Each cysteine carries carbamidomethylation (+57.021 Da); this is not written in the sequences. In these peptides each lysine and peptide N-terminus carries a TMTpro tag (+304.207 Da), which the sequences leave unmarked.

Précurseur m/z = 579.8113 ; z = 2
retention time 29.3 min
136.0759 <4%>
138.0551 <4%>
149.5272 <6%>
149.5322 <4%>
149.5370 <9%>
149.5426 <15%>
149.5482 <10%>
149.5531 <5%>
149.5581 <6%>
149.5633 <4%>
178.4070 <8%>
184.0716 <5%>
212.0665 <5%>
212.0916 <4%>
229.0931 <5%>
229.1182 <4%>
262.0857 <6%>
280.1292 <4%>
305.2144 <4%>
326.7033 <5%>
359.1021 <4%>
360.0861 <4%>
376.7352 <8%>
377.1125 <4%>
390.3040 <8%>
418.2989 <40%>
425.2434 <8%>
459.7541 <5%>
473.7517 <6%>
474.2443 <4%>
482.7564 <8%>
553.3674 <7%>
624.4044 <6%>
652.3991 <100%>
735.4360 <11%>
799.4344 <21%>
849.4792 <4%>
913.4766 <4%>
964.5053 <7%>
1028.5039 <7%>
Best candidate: LYAM(ox)NNI
Confidence: probable
PTMs: oxidation on M4
Molecular formula: C45[13C]7H84N10[15N]2O15S
Calculated monoisotopic mass: 1157.6075 Da
Intensity explained: 58%
Backbone bonds with an ion: 4 of 6
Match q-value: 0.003
Protein: Ubiquitin-conjugating enzyme E2 N (UBE2N, P61088)
Position in protein: 146-152
Residues whose order the peaks leave open: Y2-A3, N6-I7
Assignments:
136.0759  immonium Y
229.0931  int NN
229.1182  y2-NH3
262.0857  int M(ox)N
305.2144  tag ion
390.3040  a1
418.2989  b1
553.3674  a2
624.4044  a3
652.3991  b3
735.4360  b4-CH4SO
799.4344  b4
849.4792  b5-CH4SO
913.4766  b5

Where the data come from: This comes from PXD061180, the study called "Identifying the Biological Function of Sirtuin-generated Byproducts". Derived from Homo sapiens. Digest: trypsin. The instrument was Orbitrap Fusion Lumos, and the fragmentation method was HCD.